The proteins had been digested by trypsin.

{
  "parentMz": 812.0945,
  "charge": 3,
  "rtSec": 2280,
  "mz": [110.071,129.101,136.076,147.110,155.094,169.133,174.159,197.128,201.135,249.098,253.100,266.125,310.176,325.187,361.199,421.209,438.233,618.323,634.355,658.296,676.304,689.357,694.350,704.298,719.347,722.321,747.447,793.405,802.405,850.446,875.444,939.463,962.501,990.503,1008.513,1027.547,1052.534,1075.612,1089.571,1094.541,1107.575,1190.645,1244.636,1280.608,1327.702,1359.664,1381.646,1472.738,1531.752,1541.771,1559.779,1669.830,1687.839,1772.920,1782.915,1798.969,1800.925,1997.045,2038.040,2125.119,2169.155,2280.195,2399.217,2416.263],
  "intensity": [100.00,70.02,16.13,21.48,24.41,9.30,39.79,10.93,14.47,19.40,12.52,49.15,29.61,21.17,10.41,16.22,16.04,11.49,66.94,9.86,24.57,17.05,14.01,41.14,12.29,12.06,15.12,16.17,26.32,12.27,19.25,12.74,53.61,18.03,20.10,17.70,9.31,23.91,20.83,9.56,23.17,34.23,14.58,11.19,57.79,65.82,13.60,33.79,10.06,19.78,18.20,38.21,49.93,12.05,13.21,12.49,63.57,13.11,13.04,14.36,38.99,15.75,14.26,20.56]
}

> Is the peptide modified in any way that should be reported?
No, there is none to report.

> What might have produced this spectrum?
* HQLQETLGTVHDISQLPVQYK	99%

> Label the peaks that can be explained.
[(110.071, "H immonium"), (129.101, "y1-H2O"), (136.076, "Y immonium"), (169.133, "internal PV-CO"), (197.128, "internal PV"), (249.098, "b2-NH3"), (266.125, "b2"), (310.176, "y2"), (325.187, "internal PVQ"), (361.199, "b3-H2O"), (421.209, "y3-NH3"), (438.233, "y3"), (634.355, "y5"), (719.347, "b6-H2O"), (747.447, "y6"), (850.446, "b7"), (990.503, "b9-H2O"), (1008.513, "b9"), (1075.612, "y9"), (1089.571, "b10-H2O"), (1107.575, "b10"), (1190.645, "y10"), (1244.636, "b11"), (1327.702, "y11"), (1359.664, "b12"), (1472.738, "b13"), (1541.771, "b14-H2O"), (1559.779, "b14"), (1669.830, "b15-H2O"), (1687.839, "b15"), (1772.920, "a16"), (1782.915, "b16-H2O"), (1798.969, "y16"), (1800.925, "b16"), (1997.045, "b18"), (2125.119, "b19"), (2169.155, "y19"), (2280.195, "y20-NH3")]
Probably mixed in: IETGNFSWASEGVAR (2+, m/z 812.39): y6 618.323, y7 689.357, y12 1280.608, y13 1381.646